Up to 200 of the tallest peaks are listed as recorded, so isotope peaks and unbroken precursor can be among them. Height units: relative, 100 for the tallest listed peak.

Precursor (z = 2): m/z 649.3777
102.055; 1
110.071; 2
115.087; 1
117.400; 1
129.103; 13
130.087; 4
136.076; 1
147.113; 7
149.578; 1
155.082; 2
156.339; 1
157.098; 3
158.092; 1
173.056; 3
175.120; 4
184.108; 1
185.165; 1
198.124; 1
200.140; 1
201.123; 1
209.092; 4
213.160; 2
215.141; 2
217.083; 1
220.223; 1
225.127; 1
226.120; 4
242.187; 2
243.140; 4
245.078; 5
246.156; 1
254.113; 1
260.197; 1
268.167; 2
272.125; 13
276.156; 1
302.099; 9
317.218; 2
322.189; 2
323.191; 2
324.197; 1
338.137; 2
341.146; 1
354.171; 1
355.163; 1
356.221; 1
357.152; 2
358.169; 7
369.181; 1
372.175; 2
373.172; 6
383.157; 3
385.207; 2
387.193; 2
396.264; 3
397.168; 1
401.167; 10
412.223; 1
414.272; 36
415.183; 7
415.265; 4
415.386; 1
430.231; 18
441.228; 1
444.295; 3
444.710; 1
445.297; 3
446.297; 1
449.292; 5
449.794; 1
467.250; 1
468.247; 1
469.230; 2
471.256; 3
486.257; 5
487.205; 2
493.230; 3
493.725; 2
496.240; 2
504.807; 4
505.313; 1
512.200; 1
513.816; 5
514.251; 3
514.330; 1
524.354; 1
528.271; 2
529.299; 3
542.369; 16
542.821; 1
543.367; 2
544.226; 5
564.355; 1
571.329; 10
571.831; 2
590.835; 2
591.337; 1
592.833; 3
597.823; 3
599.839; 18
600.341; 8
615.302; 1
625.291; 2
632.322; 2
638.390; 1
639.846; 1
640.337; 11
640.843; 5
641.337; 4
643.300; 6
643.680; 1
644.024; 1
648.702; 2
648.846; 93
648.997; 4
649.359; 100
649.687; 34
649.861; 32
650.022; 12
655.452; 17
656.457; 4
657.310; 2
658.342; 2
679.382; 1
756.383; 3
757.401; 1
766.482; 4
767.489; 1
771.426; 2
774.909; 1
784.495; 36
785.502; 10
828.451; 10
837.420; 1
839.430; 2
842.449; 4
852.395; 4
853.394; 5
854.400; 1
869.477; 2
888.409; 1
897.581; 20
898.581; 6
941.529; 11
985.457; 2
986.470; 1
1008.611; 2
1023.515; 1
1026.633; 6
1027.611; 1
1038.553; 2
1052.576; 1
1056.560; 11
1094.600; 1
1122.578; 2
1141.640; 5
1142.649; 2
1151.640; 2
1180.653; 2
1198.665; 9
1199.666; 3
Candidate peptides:
  VGDELEIKPGIK 99%
Mods: none
Monoisotopic mass: 1296.7289 Da
Precursor error: +9.2 ppm
Protein match: Translation initiation factor 2 subunit gamma (eif2g, Q6LXY6)
Location: 246-257
Precursor neutral mass: 1296.741 Da
Order not fixed by the main ion series: none
Annotation:
147.11 → y1
260.20 → y2
317.22 → y3
414.27 → y4
542.37 → y5
655.45 → y6
784.50 → y7
897.58 → y8
449.29 → y8++
1026.63 → y9
513.82 → y9++
1141.64 → y10
571.33 → y10++
1198.67 → y11
599.84 → y11++
157.10 → b2
272.13 → b3
401.17 → b4
514.25 → b5
643.30 → b6
756.38 → b7
1038.55 → b10
1151.64 → b11
130.09 → y1-NH3
242.19 → y2-H2O
396.26 → y4-H2O
766.48 → y7-H2O
1008.61 → y9-H2O
504.81 → y9-H2O++
1180.65 → y11-H2O
590.84 → y11-H2O++
254.11 → b3-H2O
383.16 → b4-H2O
496.24 → b5-H2O
625.29 → b6-H2O
129.10 → a2
373.17 → a4
486.26 → a5
615.30 → a6
155.08 → internal PG
173.06 → internal GD
217.08 → internal DE-CO
245.08 → internal DE
268.17 → internal PGI
302.10 → internal GDE
356.22 → internal LEI
372.18 → internal ELE
415.18 → internal GDEL
487.21 → internal DELE
102.06 → E immonium
449.79 → y8++ isotope
505.31 → y9-H2O++ isotope
543.37 → y5 isotope
571.83 → y10++ isotope
591.34 → y11-H2O++ isotope
600.34 → y11++ isotope
656.46 → y6 isotope
767.49 → y7-H2O isotope
785.50 → y7 isotope
898.58 → y8 isotope
1142.65 → y10 isotope
1199.67 → y11 isotope
Likely co-fragmented peptide: NKDLGIEVPGEK/2 at m/z 649.85, with y2 276.16, y4 430.23, b4 471.26, y5 529.30, y6 658.34, y7 771.43, y8 828.45, b8 869.48, y9 941.53, y10 1056.56

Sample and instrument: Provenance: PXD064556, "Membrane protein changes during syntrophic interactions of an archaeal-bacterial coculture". The study covers Nitratidesulfovibrio vulgaris str. Hildenborough and Methanococcus maripaludis S2. The sample: treatment: monoculture; material: whole cells; medium: CCMA medium, anaerobic, 37 °C; time: stationary phase. Enzyme: trypsin. How were the spectra acquired? On Orbitrap Exploris 480, using HCD.